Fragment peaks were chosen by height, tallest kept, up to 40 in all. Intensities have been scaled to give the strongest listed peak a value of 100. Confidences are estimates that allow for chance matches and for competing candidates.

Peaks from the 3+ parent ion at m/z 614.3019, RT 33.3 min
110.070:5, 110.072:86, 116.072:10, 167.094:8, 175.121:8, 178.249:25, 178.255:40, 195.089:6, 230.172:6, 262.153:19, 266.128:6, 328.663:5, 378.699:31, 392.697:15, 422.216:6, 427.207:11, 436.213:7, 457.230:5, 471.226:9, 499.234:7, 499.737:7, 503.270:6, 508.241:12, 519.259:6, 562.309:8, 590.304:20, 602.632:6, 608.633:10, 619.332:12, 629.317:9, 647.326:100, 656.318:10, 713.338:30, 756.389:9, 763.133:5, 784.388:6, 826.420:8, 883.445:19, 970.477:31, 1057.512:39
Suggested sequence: [TMT6plex]-ESGSGHSSGLGHQESR, probability 99%
Calculated monoisotopic mass: 1839.8663 Da; Error: +9.6 ppm; From protein: Hornerin (HRNR, Q86YZ3); Location: 575-590; Species: Homo sapiens; Measured neutral mass: 1839.884 Da; Peptide ends: one end was not made by the enzyme
Explained peaks: [(647.326, "b5"), (110.072, "H immonium"), (1057.512, "y10"), (970.477, "y9"), (713.338, "y6"), (590.304, "b4"), (262.153, "y2"), (883.445, "y8"), (392.697, "b6++"), (508.241, "b9++"), (619.332, "a5"), (427.207, "b7-H2O++"), (656.318, "y5"), (629.317, "b5-H2O"), (756.389, "a6"), (826.420, "y7"), (175.121, "y1"), (167.094, "internal-GH-CO"), (562.309, "a4"), (499.737, "b9-H2O++ iso1"), (436.213, "b7++"), (499.234, "b9-H2O++"), (266.128, "internal-HQ"), (195.089, "internal-GH"), (784.388, "b6"), (230.172, "cleaved tag"), (503.270, "b3"), (519.259, "y4"), (328.663, "y5++")]

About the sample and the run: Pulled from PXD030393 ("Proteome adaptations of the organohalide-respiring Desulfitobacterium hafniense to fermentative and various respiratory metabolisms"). The sample comes from Desulfitobacterium hafniense DCB-2. Experimental condition: strain: DCB-2; material: cells; extract: OFF-Gel peptide fraction; fraction: 07. Enzyme used for proteolysis: trypsin. Fragmentation was carried out by HCD, with Orbitrap Fusion Lumos as the instrument.